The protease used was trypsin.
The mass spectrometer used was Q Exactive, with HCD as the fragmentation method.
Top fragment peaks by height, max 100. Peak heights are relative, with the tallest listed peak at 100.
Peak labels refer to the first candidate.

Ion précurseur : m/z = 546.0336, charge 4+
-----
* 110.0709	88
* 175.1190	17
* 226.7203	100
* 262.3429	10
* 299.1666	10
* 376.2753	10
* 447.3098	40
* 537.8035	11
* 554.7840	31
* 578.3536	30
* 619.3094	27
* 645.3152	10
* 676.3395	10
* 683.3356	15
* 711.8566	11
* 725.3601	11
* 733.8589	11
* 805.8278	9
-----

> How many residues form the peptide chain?
Its length is 15 residues.

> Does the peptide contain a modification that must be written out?
Yes, it is modified: a TMT 6/10/11-plex tag on the N-terminus and a TMT 6/10/11-plex tag on K15.

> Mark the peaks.
y1 +K(+229.16) 376.2753, y2 +A 447.3098, y3 +M 578.3536, b2+++ +(+229.16)-RH 175.1190, b8++ 554.7840, b9++ +E 619.3094, b10++ +Q 683.3356, b11++ +T 733.8589, b11-NH3++ 725.3601, H immonium 110.0709

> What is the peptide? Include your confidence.
- (+229.16)-RHNSATPDEQTHMAK(+229.16) (0.99)